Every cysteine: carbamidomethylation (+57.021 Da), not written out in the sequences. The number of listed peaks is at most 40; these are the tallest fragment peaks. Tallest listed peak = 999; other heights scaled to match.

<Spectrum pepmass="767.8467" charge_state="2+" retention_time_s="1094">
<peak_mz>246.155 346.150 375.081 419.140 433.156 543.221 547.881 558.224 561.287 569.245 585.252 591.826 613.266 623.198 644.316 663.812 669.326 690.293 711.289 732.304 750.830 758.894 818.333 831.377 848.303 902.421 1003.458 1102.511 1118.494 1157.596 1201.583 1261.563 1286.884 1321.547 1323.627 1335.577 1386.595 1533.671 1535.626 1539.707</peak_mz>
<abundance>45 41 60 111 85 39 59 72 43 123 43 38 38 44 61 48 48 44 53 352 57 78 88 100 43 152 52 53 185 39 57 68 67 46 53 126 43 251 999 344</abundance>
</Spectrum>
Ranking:
* LTSEDSAVYYCAR 0.90
Modifications: only the fixed ones; Molecular formula: C65H99N17O24S; Monoisotopic mass: 1533.6770 Da; Intensity explained: 19%; Cleavages seen: 6 of 12; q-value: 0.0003; Specificity: one end was not made by the enzyme; Stretches of unproven order: T2-S6, Y10-C11, A12-R13
Fragment matches: 246.16 y2+, 569.25 y4+, 711.29 y12++, 732.30 y5+, 831.38 y6+, 902.42 y7+

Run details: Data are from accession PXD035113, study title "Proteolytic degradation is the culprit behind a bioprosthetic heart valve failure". Organism: Homo sapiens. The study asks which factors drive structural valve deterioration of bioprosthetic heart valves fixed with ethylene glycol diglycidyl ether (EGDE) instead of glutaraldehyde. Proteomes of EGDE-treated bioprosthetic valves explanted because of structural valve deterioration were compared with native aortic valves excised for calcific aortic valve disease. The proteins underwent trypsin digestion. The peptides were measured on maXis.